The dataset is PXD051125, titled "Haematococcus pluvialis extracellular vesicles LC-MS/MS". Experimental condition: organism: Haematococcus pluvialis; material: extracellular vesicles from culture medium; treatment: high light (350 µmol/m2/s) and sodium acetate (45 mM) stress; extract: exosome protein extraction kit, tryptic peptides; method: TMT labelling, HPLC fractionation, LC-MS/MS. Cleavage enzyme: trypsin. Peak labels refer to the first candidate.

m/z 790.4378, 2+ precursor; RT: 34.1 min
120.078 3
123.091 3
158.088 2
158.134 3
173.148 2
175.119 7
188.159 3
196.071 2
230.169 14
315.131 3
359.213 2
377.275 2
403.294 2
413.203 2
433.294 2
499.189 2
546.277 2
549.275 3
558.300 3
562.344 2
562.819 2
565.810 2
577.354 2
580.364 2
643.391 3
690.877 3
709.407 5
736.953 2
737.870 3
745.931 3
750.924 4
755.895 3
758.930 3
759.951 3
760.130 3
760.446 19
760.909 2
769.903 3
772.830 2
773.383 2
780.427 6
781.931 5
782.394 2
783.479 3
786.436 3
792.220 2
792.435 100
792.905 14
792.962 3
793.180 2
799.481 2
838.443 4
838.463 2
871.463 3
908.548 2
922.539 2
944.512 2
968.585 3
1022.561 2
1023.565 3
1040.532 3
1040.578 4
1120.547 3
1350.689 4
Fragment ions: 433.294 [y2], 562.344 [y3], 709.407 [y4], 838.443 [y5], 1022.561 [y7], 359.213 [b1], 558.300 [b3], 871.463 [b6], 781.931 [prec-NH3^2+], 120.078 [immonium F], 230.169 [whole tag]
Hits: {"[TMT6plex]-EQAIAEFEGK[TMT6plex]": 0.90}
Modified residues: a TMT 6/10/11-plex tag on the N-terminus and a TMT 6/10/11-plex tag on K10
Formula: C65[13C]8H116N14[15N]2O22
Monoisotopic mass: 1578.8659 Da
Precursor error: -3.1 ppm
Share of listed intensity explained: 14%
Backbone bonds with an ion: 6 of 9
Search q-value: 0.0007
Protein match: Helicase C-terminal domain-containing protein (HaLaN_25391, A0A699ZWQ3)